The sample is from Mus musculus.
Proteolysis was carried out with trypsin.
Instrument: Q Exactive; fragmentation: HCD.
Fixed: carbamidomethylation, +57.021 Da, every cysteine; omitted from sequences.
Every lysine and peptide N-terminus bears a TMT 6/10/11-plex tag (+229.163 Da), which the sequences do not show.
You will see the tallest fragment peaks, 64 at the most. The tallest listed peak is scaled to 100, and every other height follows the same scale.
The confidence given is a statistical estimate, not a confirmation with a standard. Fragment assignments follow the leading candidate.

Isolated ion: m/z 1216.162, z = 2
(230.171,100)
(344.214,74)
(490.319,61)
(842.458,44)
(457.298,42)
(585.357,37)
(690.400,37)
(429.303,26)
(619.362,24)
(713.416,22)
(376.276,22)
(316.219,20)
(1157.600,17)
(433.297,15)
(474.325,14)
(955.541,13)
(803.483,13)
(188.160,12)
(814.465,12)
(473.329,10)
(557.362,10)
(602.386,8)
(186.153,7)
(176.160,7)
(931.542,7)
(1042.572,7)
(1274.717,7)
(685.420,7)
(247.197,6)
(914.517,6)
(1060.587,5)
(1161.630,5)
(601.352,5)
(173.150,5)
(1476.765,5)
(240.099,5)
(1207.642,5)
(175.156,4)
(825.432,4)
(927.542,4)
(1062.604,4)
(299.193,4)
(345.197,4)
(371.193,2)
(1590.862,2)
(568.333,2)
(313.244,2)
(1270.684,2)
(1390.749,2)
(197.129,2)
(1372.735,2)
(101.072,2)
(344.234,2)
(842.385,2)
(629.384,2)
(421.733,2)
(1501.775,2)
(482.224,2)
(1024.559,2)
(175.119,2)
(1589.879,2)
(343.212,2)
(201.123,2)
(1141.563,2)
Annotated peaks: 101.072 -> Imm-Q, 201.123 -> internal IS, 230.171 -> intact tag, 316.219 -> a1, 344.214 -> b1, 371.193 -> internal QEI, 376.276 -> y1, 429.303 -> a2, 433.297 -> y2, 457.298 -> b2, 490.319 -> y3, 557.362 -> a3, 568.333 -> b3-NH3, 585.357 -> b3, 601.352 -> y4-H2O, 619.362 -> y4, 685.420 -> a4, 690.400 -> y5, 713.416 -> b4, 803.483 -> y6, 814.465 -> a5, 825.432 -> b5-NH3, 842.458 -> b5, 914.517 -> y7-NH3, 927.542 -> a6, 931.542 -> y7, 955.541 -> b6, 1024.559 -> b7-H2O, 1042.572 -> b7, 1060.587 -> y8, 1157.600 -> b8, 1161.630 -> y9, 1207.642 -> parent-NH3++, 1270.684 -> b9, 1274.717 -> y10, 1476.765 -> y12
Top hit: NLQQEISDLTEQIAEGGK
Est. probability: 99%
Alternatives: none in contention
Mods: only the fixed ones; Formula: C98[13C]8H177N25[15N]2O37; Calculated mass: 2430.3008 Da; Intensity explained: 85%; Bonds covered: 17 of 17; Precursor neutral mass: 2430.309 Da; Order not fixed by the main ion series: none